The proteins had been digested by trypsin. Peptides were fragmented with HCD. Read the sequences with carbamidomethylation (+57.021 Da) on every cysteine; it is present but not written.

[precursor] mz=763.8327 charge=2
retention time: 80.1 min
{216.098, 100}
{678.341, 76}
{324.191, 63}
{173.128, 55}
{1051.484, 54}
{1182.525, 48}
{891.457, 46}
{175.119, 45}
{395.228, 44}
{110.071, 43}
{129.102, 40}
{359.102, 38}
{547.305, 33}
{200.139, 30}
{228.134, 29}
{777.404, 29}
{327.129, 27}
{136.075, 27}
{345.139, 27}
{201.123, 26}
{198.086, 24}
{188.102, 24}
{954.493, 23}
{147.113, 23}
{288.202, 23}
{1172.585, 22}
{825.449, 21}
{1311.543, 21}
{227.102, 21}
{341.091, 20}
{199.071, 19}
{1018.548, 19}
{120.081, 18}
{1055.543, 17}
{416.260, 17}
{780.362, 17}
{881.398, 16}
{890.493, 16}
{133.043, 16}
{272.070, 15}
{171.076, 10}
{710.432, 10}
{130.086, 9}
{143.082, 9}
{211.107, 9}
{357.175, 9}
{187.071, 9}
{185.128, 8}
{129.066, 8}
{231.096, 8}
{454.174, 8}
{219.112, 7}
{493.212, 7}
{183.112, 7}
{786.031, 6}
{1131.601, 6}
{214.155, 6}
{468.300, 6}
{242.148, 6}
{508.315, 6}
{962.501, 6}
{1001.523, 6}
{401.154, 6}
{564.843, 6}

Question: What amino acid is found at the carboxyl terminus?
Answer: The residue is arginine (R).

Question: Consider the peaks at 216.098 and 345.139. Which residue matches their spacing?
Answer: The distance between the peaks is 129.041, which fits the residue mass of glutamate (E), 129.043.

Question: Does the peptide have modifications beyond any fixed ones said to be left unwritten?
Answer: Modifications to report: none.

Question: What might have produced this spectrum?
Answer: NTEMCNVMMQLR (near certain, 99%)

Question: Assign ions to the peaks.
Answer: 133.043 = immonium C(cam), 175.119 = y1+, 188.102 = a2+, 198.086 = b2-H2O+, 199.071 = b2-NH3+, 214.155 = internal QL-CO, 216.098 = b2+, 231.096 = internal TE, 242.148 = internal QL, 288.202 = y2+, 327.129 = b3-H2O+, 345.139 = b3+, 416.260 = y3+, 547.305 = y4+, 678.341 = y5+, 777.404 = y6+, 891.457 = y7+, 1051.484 = y8+, 1182.525 = y9+

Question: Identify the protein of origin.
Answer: SWI/SNF-related matrix-associated actin-dependent regulator of chromatin subfamily A containing DEAD/H box 1 (SMARCAD1, Q9H4L7), residues 768 to 779.

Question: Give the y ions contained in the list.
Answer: y1, y2, y3, y4, y5, y6, y7, y8 and y9.

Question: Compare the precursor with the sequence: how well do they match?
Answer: From the calculated m/z, 763.8328, an error of -0.1 ppm follows.